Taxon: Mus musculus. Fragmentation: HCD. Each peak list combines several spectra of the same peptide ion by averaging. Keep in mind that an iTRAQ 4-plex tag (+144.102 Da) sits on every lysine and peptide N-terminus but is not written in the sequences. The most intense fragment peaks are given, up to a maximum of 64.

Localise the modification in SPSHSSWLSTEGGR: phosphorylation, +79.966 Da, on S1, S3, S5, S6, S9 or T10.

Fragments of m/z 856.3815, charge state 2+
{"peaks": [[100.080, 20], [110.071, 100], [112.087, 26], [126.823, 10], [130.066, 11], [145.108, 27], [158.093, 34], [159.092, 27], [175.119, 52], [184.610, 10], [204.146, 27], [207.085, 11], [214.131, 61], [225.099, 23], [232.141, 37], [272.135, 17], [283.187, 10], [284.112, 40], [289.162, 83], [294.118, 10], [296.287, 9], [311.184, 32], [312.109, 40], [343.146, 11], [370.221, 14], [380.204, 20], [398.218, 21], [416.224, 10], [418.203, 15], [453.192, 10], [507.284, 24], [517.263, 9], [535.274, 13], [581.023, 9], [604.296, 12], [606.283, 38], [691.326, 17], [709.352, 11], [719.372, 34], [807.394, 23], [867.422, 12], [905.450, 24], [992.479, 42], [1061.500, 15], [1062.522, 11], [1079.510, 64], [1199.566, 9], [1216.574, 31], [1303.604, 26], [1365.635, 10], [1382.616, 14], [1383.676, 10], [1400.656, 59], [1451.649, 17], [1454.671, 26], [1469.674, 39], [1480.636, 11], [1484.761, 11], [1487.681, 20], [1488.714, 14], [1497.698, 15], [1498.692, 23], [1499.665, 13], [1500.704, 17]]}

The modification is located at S1, i.e. S[Phospho]PSHSSWLSTEGGR. Localization to S1 is in line with b1+ at 312.109, y12+ at 1303.604 and y13+ at 1400.656; localization to S3 is not. There is a fit between b1+ at 312.109, y10+ at 1079.510 and y13+ at 1400.656 and S1, and none between b1+ at 312.109, y10+ at 1079.510 and y13+ at 1400.656 and S5. The observation of y9+ at 992.479, y10+ at 1079.510 and y13+ at 1400.656 is consistent with S1 and inconsistent with S6.

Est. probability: 0.99
Peaks accounted for: 110.07 is Imm-H, 112.09 is Imm-R-NH3, 145.11 is cleaved tag, 158.09 is y1-NH3+, 159.09 is Imm-W, 175.12 is y1+, 207.09 is int. SH-H2O, 214.13 is y2-H2O+, 225.10 is int. SH, 232.14 is y2+, 272.14 is y3-NH3+, 284.11 is a1+, 289.16 is y3+, 311.18 is b2-H3PO4+, 312.11 is b1+, 398.22 is b3-H3PO4+, 418.20 is y4+, 535.27 is b4-H3PO4+, 606.28 is y6+, 719.37 is y7+, 807.39 is p-H3PO4++, 905.45 is y8+, 992.48 is y9+, 1061.50 is y10-H2O+, 1079.51 is y10+, 1216.57 is y11+, 1303.60 is y12+, 1400.66 is y13+, 1480.64 is b12+